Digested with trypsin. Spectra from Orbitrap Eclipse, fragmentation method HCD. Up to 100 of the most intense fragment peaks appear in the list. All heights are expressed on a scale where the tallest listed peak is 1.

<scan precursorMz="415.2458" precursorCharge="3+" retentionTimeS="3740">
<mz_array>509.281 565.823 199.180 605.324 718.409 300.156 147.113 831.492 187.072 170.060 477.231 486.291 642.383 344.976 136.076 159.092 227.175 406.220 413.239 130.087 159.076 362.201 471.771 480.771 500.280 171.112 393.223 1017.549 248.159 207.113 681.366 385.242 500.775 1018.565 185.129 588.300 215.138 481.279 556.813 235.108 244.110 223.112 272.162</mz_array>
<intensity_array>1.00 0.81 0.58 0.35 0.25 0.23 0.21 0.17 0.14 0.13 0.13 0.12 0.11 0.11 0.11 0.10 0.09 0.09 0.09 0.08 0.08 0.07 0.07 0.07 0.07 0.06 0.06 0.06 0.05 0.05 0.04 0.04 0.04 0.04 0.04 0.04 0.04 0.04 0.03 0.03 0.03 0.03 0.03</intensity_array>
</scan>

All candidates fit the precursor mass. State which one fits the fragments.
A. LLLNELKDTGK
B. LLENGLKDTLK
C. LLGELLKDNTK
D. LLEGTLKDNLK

C. Matched b and y ions stand at 5 for A, 5 for B, 13 for C and 7 for D.

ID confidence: firm, 99%
Fragment assignments:
130.087 → y1-NH3+
147.113 → y1+
159.076 → internal GE-CO
171.112 → internal LG
187.072 → internal GE
199.180 → a2+
227.175 → b2+
248.159 → y2+
300.156 → internal LGE
362.201 → y3+
385.242 → a4+
413.239 → b4+
477.231 → y4+
480.771 → y8++
500.280 → y9-H2O++
509.281 → y9++
556.813 → y10-H2O++
565.823 → y10++
588.300 → y5-NH3+
605.324 → y5+
718.409 → y6+
831.492 → y7+
1017.549 → y9+